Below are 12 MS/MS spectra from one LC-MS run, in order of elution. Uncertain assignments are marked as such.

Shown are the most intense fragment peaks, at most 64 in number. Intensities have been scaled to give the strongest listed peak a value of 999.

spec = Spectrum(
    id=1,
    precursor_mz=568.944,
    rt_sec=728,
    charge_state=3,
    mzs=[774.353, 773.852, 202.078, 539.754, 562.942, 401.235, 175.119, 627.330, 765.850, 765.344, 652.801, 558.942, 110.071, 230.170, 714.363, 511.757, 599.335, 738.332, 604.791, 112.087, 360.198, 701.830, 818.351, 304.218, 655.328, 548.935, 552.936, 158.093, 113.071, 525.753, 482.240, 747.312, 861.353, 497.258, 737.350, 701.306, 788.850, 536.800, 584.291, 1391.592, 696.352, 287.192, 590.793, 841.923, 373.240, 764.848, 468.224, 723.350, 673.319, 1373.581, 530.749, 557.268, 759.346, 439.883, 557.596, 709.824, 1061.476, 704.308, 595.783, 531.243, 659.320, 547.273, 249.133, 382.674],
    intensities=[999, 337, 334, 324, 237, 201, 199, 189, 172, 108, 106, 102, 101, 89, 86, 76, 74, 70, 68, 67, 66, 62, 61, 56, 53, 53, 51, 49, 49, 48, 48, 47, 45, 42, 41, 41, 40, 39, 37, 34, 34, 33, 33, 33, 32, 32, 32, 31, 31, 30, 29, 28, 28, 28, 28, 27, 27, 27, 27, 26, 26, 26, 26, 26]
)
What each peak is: none
Top hit: unassigned

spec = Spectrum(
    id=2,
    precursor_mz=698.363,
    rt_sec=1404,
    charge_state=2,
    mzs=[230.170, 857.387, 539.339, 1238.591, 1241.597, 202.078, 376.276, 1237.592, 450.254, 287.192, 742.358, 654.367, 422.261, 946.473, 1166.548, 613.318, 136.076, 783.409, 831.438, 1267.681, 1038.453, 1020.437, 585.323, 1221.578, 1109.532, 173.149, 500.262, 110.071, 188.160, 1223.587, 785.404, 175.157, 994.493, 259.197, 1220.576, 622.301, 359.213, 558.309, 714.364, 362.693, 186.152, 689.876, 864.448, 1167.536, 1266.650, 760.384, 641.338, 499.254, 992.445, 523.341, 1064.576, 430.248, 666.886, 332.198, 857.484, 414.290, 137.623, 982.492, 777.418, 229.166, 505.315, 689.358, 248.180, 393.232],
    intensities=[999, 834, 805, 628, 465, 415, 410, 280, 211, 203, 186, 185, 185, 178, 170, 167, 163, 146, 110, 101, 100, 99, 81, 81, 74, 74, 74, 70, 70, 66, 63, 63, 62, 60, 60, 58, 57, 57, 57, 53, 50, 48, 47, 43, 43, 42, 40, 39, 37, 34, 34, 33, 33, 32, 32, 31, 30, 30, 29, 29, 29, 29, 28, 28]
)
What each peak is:
ion	m/z
Imm-Y	136.076
cleaved tag	230.170
a1	259.197
b1	287.192
y1	376.276
a2	422.261
b2	450.254
y2	539.339
a3	585.323
b3	613.318
y3	654.367
precursor-H2O(2+)	689.358
a4	714.364
b4	742.358
y4	783.409
b5	857.387
y5	946.473
y6	1109.532
Top hit: [TMT6plex]-GYYEN[Deamidated]YK[TMT6plex] (prob. 99%)
PTMs: a TMT 6/10/11-plex tag on the N-terminus, deamidation on N5 and a TMT 6/10/11-plex tag on K7
Molecular formula: C60[13C]8H96N10[15N]2O19
Bond coverage: 6 of 6

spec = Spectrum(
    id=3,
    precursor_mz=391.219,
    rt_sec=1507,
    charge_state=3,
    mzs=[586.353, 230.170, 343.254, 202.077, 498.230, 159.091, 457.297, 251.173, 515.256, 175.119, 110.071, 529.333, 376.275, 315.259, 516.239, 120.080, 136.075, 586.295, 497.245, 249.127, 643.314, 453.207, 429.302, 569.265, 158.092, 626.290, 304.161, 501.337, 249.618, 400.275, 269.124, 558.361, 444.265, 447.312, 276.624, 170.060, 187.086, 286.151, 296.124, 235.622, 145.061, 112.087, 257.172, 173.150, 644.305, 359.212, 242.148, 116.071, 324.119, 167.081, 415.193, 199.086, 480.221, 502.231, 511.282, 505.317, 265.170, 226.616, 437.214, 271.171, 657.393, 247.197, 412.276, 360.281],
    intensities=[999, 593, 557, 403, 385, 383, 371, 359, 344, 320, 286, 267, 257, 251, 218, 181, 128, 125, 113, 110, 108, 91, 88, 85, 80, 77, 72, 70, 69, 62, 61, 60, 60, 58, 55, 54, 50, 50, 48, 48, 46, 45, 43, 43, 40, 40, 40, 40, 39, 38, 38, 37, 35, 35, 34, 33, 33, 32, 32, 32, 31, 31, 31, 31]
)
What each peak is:
ion	m/z
Imm-R-NH3	112.087
y1-NH3	158.092
Imm-W	159.091
y1	175.119
cleaved tag	230.170
y4-H2O(2+)	249.127
y4-NH3(2+)	249.618
y2-H2O	286.151
y2	304.161
a1	315.259
b1	343.254
y4-H2O	497.245
y4-NH3	498.230
a2	501.337
y4	515.256
b2	529.333
a3	558.361
y5-NH3	569.265
y5	586.295
b3	586.353
y6-NH3	626.290
y6	643.314
b4	657.393
Top hit: [TMT6plex]-LWGAQT[Dehydrated]ER (prob. 55%); alternatively [TMT6plex]-LWGAQTE[Dehydrated]R (prob. 35%)

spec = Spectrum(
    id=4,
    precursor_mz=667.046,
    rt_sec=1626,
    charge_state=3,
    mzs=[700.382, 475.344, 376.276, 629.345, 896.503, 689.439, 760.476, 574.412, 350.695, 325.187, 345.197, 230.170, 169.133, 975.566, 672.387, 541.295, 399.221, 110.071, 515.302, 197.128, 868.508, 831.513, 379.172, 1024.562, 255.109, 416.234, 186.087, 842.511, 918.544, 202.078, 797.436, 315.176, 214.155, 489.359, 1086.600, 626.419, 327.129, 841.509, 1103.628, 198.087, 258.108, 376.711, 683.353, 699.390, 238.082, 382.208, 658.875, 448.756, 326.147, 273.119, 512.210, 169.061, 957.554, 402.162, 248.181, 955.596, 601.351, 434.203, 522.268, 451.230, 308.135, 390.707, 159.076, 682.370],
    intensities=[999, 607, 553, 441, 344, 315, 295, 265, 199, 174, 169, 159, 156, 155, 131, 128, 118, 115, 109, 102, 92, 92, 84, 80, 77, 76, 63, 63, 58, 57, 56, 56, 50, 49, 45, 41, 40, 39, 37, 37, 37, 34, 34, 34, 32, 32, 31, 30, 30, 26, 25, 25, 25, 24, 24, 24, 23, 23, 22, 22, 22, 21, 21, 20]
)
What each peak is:
ion	m/z
internal SA	159.076
internal PV-CO	169.133
internal NA	186.087
internal PV	197.128
cleaved tag	230.170
internal QGS-H2O	255.109
internal AAD	258.108
internal QGS	273.119
internal PVQ	325.187
b1	345.197
y1	376.276
internal VNAP	382.208
b2	416.234
y2	475.344
b3	515.302
y3	574.412
a4	601.351
b4	629.345
a5	672.387
b5-H2O	682.370
b5-NH3	683.353
y4	689.439
b5	700.382
y5	760.476
b6	797.436
y6	831.513
a7	868.508
b7	896.503
y7	918.544
y8-H2O	957.554
y8	975.566
b8	1024.562
y9-NH3	1086.600
y9	1103.628
Top hit: [TMT6plex]-N[Deamidated]AVNAPVQGSAADVVK[TMT6plex] (prob. 99%)
PTMs: a TMT 6/10/11-plex tag on the N-terminus, deamidation on N1 and a TMT 6/10/11-plex tag on K16
Molecular formula: C81[13C]8H149N21[15N]2O28
Bond coverage: 15 of 15

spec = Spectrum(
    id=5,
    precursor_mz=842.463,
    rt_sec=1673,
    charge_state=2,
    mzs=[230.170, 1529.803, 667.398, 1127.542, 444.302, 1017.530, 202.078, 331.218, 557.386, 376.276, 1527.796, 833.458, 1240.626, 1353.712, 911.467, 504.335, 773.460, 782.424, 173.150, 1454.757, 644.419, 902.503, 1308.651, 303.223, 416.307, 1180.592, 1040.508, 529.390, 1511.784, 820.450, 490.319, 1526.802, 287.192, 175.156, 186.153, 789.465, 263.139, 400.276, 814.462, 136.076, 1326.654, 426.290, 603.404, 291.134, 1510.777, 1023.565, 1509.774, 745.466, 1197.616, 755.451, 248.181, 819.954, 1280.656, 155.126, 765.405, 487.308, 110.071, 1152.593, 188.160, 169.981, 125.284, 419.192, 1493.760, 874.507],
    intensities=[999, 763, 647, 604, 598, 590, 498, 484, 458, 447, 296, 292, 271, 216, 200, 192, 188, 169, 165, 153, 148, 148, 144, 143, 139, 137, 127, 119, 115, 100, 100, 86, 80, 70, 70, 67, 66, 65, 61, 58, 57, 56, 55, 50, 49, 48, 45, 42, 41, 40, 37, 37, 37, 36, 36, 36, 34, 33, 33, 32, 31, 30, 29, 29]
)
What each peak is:
ion	m/z
Imm-Y	136.076
cleaved tag	230.170
a1	303.223
b1	331.218
y1	376.276
a2	416.307
b2-H2O	426.290
b2	444.302
y2-NH3	487.308
y2	504.335
a3	529.390
b3	557.386
b4	644.419
y3	667.398
a5	745.466
b5-H2O	755.451
y4-NH3	765.405
b5	773.460
y4	782.424
precursor-H2O(2+)	833.458
a6	874.507
b6	902.503
y5	911.467
b7	1017.530
y6	1040.508
y7	1127.542
a8	1152.593
b8	1180.592
y8	1240.626
a9	1280.656
b9	1308.651
y9	1353.712
Top hit: [TMT6plex]-TLISEEDYQK[TMT6plex] (prob. 99%)
PTMs: a TMT 6/10/11-plex tag on the N-terminus and a TMT 6/10/11-plex tag on K10
Molecular formula: C69[13C]8H124N14[15N]2O25
Bond coverage: 9 of 9

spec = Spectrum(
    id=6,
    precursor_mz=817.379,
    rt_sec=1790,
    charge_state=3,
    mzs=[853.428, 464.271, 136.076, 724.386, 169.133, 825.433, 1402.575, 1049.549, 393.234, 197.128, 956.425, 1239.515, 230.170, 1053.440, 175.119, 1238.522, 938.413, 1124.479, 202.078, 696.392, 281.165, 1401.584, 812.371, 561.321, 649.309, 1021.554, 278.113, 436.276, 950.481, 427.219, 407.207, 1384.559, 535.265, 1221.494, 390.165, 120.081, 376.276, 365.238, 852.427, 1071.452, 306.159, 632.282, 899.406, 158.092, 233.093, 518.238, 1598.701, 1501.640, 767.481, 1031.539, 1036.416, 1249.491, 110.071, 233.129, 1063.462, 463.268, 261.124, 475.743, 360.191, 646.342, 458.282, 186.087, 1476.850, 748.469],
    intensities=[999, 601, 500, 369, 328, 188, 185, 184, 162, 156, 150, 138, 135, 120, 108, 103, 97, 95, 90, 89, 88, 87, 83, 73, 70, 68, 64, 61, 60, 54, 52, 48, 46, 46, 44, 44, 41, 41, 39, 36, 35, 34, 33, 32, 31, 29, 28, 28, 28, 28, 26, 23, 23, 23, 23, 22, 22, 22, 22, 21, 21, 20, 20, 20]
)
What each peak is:
ion	m/z
Imm-Y	136.076
y1-NH3	158.092
internal PV-CO	169.133
y1	175.119
internal NA	186.087
internal PV	197.128
cleaved tag	230.170
internal PY-CO	233.129
internal PY	261.124
internal YN	278.113
y2	306.159
internal PVY	360.191
a1	365.238
internal PYE	390.165
b1	393.234
y3	407.207
a2	436.276
b2	464.271
y4-NH3	518.238
y4	535.265
b3	561.321
y5-NH3	632.282
y5	649.309
a4	696.392
b4	724.386
y6	812.371
a5	825.433
b5	853.428
y7	899.406
y8-H2O	938.413
b6	950.481
y8	956.425
a7	1021.554
b7-H2O	1031.539
y9-NH3	1036.416
b7	1049.549
y9	1053.440
y10	1124.479
y11-NH3	1221.494
y11	1238.522
y11 M+1	1239.515
y12-NH3	1384.559
y12	1401.584
Top hit: [TMT6plex]-YAPYEPVYNAD[Dehydrated]GSYNQTMR (prob. 90%)
PTMs: a TMT 6/10/11-plex tag on the N-terminus and dehydration on D11
Molecular formula: C107[13C]4H157N26[15N]O34S
Bond coverage: 18 of 18

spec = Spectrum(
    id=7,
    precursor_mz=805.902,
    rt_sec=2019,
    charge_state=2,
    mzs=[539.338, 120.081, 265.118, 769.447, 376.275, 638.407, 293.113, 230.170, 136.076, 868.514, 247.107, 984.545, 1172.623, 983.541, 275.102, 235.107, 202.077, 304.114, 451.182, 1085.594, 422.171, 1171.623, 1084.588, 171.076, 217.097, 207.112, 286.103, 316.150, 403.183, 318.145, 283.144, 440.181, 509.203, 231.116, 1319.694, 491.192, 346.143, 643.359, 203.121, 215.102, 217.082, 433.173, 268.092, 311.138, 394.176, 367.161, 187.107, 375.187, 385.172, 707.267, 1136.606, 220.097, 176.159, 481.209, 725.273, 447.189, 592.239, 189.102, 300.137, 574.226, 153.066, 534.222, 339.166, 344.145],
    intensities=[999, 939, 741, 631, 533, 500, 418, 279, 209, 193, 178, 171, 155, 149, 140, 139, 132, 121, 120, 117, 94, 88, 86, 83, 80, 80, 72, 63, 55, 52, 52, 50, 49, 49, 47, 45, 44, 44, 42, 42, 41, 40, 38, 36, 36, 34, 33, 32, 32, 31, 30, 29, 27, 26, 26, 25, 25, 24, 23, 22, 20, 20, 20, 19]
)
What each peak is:
ion	m/z
Imm-F	120.081
Imm-Y	136.076
internal DV-CO	187.107
internal VM-CO	203.121
internal FS-CO	207.112
internal DV	215.102
internal TD	217.082
internal FS-H2O	217.097
cleaved tag	230.170
internal VM	231.116
internal FS	235.107
a2	265.118
b2-H2O	275.102
internal YF-CO	283.144
internal STD-H2O	286.103
b2	293.113
internal STD	304.114
internal YF	311.138
internal TDV	316.150
internal DVM	346.143
y1	376.275
internal MVY	394.176
internal STDV	403.183
b3-H2O	422.171
b3	440.181
internal TDVM	447.189
internal FSTD	451.182
b4-H2O	509.203
y2	539.338
y3	638.407
b6-H2O	725.273
y4	769.447
y5	868.514
y6	983.541
y6 M+1	984.545
y7	1084.588
y8	1171.623
Top hit: EYFSTDVMVYK[TMT6plex] (prob. 99%)
PTMs: a TMT 6/10/11-plex tag on K11
Molecular formula: C72[13C]4H112N13[15N]O22S
Bond coverage: 9 of 10

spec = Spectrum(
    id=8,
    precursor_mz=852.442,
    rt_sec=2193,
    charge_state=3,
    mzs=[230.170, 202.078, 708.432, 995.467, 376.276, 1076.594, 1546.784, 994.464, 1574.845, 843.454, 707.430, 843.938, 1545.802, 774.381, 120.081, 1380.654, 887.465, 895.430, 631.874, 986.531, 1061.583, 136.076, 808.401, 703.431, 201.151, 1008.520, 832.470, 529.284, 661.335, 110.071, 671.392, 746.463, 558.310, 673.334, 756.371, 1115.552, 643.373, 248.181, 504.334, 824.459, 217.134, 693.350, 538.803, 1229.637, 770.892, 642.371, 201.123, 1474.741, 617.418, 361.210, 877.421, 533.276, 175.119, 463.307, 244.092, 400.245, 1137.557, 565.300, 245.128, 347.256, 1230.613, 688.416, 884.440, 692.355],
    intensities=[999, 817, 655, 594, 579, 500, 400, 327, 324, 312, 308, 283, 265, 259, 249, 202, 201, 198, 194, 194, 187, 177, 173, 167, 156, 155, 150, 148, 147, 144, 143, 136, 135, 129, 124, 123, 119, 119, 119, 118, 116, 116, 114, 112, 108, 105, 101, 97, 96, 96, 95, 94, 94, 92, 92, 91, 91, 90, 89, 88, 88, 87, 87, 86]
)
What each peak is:
ion	m/z
Imm-F	120.081
cleaved tag	230.170
internal EGG	244.092
y1	376.276
b2-H2O	400.245
b3	533.276
y8(2+)	538.803
b4	661.335
y5	703.431
b5	808.401
y6	832.470
b6-H2O	877.421
b6	895.430
b7	1008.520
y8	1076.594
b8	1137.557
b10	1380.654
Top hit: [TMT6plex]-STDQFSLEQDVPFEGGNVK[TMT6plex] (prob. 99%)
PTMs: a TMT 6/10/11-plex tag on the N-terminus and a TMT 6/10/11-plex tag on K19
Molecular formula: C107[13C]8H177N25[15N]2O38
Bond coverage: 11 of 18

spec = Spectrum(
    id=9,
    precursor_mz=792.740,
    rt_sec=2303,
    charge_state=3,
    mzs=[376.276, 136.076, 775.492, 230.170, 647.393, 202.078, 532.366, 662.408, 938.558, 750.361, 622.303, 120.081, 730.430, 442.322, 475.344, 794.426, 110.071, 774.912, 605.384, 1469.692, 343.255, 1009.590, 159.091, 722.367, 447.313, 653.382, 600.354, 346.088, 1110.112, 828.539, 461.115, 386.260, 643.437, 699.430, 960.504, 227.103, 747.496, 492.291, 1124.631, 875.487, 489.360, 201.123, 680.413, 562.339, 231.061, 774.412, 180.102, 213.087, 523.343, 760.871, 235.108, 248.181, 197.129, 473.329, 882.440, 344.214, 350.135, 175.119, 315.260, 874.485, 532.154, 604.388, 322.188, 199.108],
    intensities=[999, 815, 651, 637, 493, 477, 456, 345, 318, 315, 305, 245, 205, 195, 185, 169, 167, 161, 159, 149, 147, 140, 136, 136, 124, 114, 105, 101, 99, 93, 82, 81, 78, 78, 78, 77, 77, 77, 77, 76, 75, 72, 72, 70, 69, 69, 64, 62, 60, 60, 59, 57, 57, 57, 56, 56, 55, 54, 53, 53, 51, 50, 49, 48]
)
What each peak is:
ion	m/z
Imm-Y	136.076
cleaved tag	230.170
internal DD	231.061
internal YA	235.108
a1	315.260
b1	343.255
internal DDD	346.088
internal YAD	350.135
y1	376.276
b2	442.322
internal DDDD	461.115
y2	475.344
y3	532.366
b3	605.384
y4	647.393
b4	662.408
y5-CH4SO	730.430
a5	747.496
b5	775.492
y5	794.426
b6	938.558
b7	1009.590
b11	1469.692
Top hit: [TMT6plex]-IVYGLYADDDDLM[Oxidation]N[Deamidated]GVK[TMT6plex] (prob. 90%)
PTMs: a TMT 6/10/11-plex tag on the N-terminus, oxidation on M13, deamidation on N14 and a TMT 6/10/11-plex tag on K17
Molecular formula: C100[13C]8H168N20[15N]2O35S
Bond coverage: 13 of 16

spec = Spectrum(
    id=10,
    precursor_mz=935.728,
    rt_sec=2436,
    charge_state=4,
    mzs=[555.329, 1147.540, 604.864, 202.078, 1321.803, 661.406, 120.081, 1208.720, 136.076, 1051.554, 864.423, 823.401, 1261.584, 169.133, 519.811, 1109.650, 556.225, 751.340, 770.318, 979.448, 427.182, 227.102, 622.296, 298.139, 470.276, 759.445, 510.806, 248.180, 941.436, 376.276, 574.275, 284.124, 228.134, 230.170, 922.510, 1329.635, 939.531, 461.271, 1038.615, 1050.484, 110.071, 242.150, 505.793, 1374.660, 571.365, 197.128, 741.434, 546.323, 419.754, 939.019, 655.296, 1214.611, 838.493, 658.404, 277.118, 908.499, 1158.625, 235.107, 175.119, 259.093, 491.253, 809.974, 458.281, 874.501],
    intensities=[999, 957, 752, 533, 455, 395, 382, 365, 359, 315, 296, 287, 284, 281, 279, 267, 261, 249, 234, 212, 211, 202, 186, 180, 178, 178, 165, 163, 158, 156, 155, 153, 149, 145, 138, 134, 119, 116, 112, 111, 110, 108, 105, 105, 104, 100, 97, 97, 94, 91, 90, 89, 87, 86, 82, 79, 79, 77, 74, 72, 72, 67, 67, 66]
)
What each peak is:
ion	m/z
Imm-H	110.071
y1	175.119
cleaved tag	230.170
y10	1158.625
y25-H2O(2+)	1329.635
Top hit: [TMT6plex]-VHSAGVLGNN[Deamidated]SLNLTGTVNNNTSSPIIDLTAEMR (prob. 10%); alternatively [TMT6plex]-VHSAGVLGN[Deamidated]NSLNLTGTVNNNTSSPIIDLTAEMR (prob. 10%); alternatively [TMT6plex]-VHSAGVLGNNSLN[Deamidated]LTGTVNNNTSSPIIDLTAEMR (prob. 10%); alternatively [TMT6plex]-VHSAGVLGNNSLNLTGTVNN[Deamidated]NTSSPIIDLTAEMR (prob. 10%)

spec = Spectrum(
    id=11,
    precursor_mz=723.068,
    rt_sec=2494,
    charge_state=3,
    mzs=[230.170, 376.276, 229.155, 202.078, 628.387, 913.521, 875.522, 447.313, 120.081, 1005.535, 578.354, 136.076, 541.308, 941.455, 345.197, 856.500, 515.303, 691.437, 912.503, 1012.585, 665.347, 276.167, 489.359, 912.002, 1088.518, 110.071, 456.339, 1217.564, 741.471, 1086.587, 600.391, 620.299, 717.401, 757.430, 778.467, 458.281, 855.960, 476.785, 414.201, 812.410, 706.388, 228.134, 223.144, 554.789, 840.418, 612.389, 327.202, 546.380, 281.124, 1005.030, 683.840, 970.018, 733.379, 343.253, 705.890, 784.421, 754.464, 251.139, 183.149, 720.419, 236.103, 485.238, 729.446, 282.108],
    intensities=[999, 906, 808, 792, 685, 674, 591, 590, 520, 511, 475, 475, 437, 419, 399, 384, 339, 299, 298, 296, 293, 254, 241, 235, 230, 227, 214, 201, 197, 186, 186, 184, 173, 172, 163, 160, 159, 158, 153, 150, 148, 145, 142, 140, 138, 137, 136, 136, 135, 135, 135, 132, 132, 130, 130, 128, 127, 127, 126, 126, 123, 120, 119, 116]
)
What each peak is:
ion	m/z
cleaved tag	230.170
b1	345.197
y1	376.276
b2	458.281
y2	489.359
b3	515.303
y7(2+)	541.308
y3-H2O	600.391
b4	628.387
y10(2+)	705.890
y10(2+) M+1	706.388
b5	757.430
y14(2+)	912.002
y14(2+) M+1	912.503
b8	1086.587
Top hit: [TMT6plex]-DLGLEITDEQIAELK[TMT6plex] + a sodium ion in place of a proton (+21.982 Da) (site open) (prob. 90%)

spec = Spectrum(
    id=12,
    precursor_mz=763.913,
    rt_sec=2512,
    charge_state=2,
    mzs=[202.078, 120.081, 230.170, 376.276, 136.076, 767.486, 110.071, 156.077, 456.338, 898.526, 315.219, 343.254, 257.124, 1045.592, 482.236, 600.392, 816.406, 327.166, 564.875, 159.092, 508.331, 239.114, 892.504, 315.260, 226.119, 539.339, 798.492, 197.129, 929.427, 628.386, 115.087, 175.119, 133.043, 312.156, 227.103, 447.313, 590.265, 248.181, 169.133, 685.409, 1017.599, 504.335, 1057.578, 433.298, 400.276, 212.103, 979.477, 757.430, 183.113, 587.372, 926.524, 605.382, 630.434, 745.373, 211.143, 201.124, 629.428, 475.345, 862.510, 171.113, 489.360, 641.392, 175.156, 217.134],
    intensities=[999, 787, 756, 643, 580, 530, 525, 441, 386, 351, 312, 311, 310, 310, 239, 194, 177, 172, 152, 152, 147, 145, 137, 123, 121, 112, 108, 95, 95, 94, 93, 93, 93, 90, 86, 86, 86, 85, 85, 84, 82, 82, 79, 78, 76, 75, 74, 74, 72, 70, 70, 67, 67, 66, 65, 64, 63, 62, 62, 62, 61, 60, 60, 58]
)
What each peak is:
ion	m/z
Imm-H	110.071
Imm-F	120.081
y1	156.077
cleaved tag	230.170
y2-H2O	239.114
y2	257.124
internal PVD	312.156
a1	315.260
internal PQT	327.166
b1	343.254
b2	456.338
y4	482.236
internal PVDMF	590.265
b5	767.486
b6	898.526
a7	1017.599
b7	1045.592
Top hit: [TMT6plex]-ILPVDMFPQTH (prob. 99%)
PTMs: a TMT 6/10/11-plex tag on the N-terminus
Molecular formula: C68[13C]4H112N15[15N]O18S
Bond coverage: 7 of 10

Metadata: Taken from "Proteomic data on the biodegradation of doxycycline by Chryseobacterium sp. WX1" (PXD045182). Organism(s): Chryseobacterium sp. P567. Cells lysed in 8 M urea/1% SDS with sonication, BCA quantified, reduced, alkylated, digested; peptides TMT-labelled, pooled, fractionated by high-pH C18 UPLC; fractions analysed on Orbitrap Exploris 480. Protease: trypsin. Instrument = Orbitrap Exploris 480; fragmentation = HCD.